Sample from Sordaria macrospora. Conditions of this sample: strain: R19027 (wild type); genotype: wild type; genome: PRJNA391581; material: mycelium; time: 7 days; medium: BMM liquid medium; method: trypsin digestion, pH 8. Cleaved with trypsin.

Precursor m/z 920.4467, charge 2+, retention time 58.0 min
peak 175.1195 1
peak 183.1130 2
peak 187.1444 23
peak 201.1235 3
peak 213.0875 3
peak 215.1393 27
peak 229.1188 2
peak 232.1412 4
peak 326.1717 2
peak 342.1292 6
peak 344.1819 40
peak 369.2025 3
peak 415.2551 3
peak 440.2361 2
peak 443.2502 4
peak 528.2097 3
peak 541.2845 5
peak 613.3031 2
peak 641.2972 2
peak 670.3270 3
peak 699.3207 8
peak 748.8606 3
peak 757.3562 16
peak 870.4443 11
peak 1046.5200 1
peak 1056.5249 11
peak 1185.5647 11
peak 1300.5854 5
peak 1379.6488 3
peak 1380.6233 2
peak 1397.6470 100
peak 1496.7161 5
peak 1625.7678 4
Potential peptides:
1. TLEVPDEWLSETAHGR (99%)
Chemical formula: C80H122N22O28; Calculated mass: 1838.8799 Da; Cleavages seen: 14 of 15; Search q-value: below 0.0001; From protein: Glycoside hydrolase family 2 protein (SMACR_00262, A0A8S9A1G0); Position in protein: 171-186; Taxon: Sordaria macrospora; Observed mass: 1838.879 Da; Residues the ladder does not order: T1-L2
Assigned peaks:
  175.1195 y1
  183.1130 int(LS-18)
  187.1444 a2
  201.1235 int(LS)
  213.0875 int(PD)
  215.1393 b2
  229.1188 int(EV)
  232.1412 y2
  326.1717 b3-18
  342.1292 int(PDE)
  344.1819 b3
  369.2025 y3
  415.2551 a4
  440.2361 y4
  443.2502 b4
  528.2097 int(PDEW)
  541.2845 y5
  641.2972 int(PDEWL)
  670.3270 y6
  699.3207 y12^2+
  748.8606 y13^2+
  757.3562 y7
  870.4443 y8
  1056.5249 y9
  1185.5647 y10
  1300.5854 y11
  1380.6233 y12-17
  1397.6470 y12
  1496.7161 y13
  1625.7678 y14